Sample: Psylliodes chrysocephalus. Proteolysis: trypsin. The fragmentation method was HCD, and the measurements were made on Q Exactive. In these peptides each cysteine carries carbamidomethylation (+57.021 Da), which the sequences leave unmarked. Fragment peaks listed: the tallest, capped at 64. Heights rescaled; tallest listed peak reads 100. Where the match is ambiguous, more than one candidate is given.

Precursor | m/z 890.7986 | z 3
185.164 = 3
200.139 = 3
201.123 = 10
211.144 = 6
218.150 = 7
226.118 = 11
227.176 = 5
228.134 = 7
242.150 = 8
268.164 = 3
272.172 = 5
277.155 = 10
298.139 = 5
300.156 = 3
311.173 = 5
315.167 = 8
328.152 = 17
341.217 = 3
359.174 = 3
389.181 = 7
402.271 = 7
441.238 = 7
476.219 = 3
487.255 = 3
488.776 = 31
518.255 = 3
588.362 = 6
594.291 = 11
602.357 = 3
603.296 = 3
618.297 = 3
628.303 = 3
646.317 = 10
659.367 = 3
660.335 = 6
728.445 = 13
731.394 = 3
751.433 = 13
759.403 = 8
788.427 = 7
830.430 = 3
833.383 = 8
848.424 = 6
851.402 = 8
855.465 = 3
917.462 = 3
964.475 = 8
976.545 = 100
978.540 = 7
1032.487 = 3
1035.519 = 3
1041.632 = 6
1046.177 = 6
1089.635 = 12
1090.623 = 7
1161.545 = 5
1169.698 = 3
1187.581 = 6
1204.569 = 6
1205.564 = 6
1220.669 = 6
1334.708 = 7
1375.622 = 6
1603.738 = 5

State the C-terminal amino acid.
That is lysine (K).

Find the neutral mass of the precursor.
2669.374 Da. Working: subtract the proton mass 1.00728 from the m/z, then multiply by 3.

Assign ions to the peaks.
218.150 [y2 +AK] | 402.271 [y4 +AI] | 751.433 [y7 +YSV] | 976.545 [y9 +PQ] | 488.776 [y9^2] | 1089.635 [y10 +L] | 1220.669 [y11 +M] | 1334.708 [y12 +N] | 201.123 [b2 +LS] | 389.181 [b4 +MG] | 851.402 [b8] | 964.475 [b9 +I] | 1035.519 [b10 +A] | 200.139 [y2-H2O] | 759.403 [y14-NH3^2] | 833.383 [b8-H2O] | 211.144 [internal-LP] | 226.118 [internal-PQ] | 227.176 [internal-II] | 228.134 [internal-LN] | 315.167 [internal-SLN] | 359.174 [internal-LNM] | 646.317 [internal-PQYSVA]

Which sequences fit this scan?
LSMGFDSIIATSLNMLPQYSVAIAK, 99%

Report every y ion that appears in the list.
y2, y4, y7, y9, y10, y11 and y12.